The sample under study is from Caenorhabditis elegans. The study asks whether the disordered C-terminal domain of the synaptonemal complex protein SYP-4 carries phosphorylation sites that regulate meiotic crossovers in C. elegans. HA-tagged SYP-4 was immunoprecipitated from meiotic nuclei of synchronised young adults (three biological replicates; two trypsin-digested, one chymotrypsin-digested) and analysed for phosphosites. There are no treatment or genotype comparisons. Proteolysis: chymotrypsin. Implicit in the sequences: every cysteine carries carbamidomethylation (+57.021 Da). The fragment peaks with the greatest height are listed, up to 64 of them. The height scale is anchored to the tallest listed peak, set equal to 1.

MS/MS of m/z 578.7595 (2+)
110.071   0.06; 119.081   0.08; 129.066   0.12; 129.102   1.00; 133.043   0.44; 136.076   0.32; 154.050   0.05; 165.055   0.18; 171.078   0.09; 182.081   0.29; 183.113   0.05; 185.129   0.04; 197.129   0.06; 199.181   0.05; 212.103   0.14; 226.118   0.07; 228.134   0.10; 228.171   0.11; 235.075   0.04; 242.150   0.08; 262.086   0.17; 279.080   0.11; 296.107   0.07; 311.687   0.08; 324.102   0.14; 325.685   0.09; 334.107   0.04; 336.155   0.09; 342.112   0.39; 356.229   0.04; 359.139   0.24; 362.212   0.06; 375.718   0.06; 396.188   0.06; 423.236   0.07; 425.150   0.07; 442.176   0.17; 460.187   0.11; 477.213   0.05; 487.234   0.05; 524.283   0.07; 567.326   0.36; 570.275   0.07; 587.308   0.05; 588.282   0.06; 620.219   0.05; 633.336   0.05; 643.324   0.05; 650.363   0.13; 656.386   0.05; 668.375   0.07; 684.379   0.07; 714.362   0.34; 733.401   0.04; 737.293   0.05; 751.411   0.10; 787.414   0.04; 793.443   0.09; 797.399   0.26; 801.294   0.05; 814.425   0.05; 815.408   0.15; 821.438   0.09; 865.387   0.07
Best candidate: AGVKPNM[+15.9949]TCY [99%]
Mods: oxidation on M7; Precursor error: -0.7 ppm; Backbone bonds with an ion: 7 of 9; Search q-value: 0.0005; Source protein: Probable methylmalonate-semialdehyde/malonate-semialdehyde dehydrogenase [acylating], mitochondrial (alh-8, P52713); Measured neutral mass: 1155.504 Da
Fragment ions:
mz,ion
129.066,b2
133.043,immonium C(cam)
136.076,immonium Y
182.081,y1
228.134,b3
324.102,y2-H2O
342.112,y2
356.229,b4
359.139,int(PNM[+15.9949])
425.150,y3-H2O
460.187,int(PNM[+15.9949]T)
487.234,int(KPNM[+15.9949])
567.326,b6
620.219,int(PNM[+15.9949]TC)
650.363,b7-CH4SO
714.362,b7
737.293,y6-CH4SO
751.411,b8-CH4SO
787.414,a8
797.399,b8-H2O
801.294,y6
815.408,b8
865.387,y7-CH4SO